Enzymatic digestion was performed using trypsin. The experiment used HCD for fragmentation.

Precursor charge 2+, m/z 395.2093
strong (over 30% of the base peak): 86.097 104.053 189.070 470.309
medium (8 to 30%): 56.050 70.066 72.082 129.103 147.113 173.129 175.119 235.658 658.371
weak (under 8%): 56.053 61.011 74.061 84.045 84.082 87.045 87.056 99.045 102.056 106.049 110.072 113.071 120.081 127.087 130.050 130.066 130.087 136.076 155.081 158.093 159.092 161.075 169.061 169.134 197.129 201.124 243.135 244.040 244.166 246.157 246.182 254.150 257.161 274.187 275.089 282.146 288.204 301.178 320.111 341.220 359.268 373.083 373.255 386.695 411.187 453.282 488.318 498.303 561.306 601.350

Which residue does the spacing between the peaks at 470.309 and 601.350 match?
A residue mass of 131.040, that of methionine (M), matches the observed gap of 131.041.

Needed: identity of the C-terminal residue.
Arginine, R.

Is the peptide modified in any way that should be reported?
The answer is no.

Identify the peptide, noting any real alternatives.
MGMPVVR
ID confidence: very high

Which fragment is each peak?
70.066 -> P immonium, 72.082 -> V immonium, 104.053 -> M immonium, 158.093 -> y1-NH3, 161.075 -> a2, 169.134 -> int PV-CO, 175.119 -> y1, 189.070 -> b2, 197.129 -> int PV, 235.658 -> y4^2+, 257.161 -> y2-NH3, 274.187 -> y2, 301.178 -> y5^2+, 320.111 -> b3, 373.255 -> y3, 386.695 -> precursor-NH3^2+, 453.282 -> y4-NH3, 470.309 -> y4, 601.350 -> y5, 658.371 -> y6

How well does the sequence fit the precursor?
The calculated m/z equals 395.2091; accordingly, the error equals +0.4 ppm.

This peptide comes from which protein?
Zinc finger protein 512B (ZNF512B, Q96KM6), residues 40 to 46.

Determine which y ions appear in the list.
y1, y2, y3, y4, y5 and y6.

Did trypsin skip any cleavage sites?
No missed cleavages.